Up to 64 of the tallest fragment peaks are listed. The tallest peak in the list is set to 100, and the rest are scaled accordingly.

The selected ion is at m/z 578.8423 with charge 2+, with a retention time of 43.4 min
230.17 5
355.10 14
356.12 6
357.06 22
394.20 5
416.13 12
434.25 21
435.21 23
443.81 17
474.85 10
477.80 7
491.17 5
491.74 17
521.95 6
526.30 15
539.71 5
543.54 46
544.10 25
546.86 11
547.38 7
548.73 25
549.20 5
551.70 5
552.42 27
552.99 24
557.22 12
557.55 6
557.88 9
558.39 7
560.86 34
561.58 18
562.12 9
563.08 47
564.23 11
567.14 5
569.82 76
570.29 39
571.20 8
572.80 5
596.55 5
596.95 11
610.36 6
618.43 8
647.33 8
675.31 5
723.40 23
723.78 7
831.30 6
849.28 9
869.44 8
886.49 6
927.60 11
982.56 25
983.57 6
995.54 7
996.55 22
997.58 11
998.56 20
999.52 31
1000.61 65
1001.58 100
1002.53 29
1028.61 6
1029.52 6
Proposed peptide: [TMTpro]-ELAGHGIR
Chance of being right: 98%
Chemical formula: C44[13C]7H86N14[15N]2O14
Theoretical neutral mass: 1155.6685 Da
Precursor mass error: +1.3 ppm
Intensity explained: 18%
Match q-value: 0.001
From protein: Succinate-semialdehyde dehydrogenase [NAD], Succinate-semialdehyde dehydrogenase [NAD(P)+] (KY5_7320c, A0A291QL97)
Location: 444-451
Order not fixed by the main ion series: H5-G6
Matched peaks: y6 (610.36), y7 (723.40), b1 (434.25), b2 (547.38), b3 (618.43), b4 (675.31), b6 (869.44), b7 (982.56), a4 (647.33), parent-H2O++ (569.82), b7 isotope (983.57)

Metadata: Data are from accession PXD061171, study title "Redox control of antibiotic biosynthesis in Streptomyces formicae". The sample derives from Streptomyces formicae. Conditions of this sample: material: whole-cell biomass; medium: SFM agar; time: 5 days growth. Proteins were digested with trypsin. Acquired on Orbitrap Eclipse with CID. Fragments were measured at unit resolution, so match them within 0.5 m/z.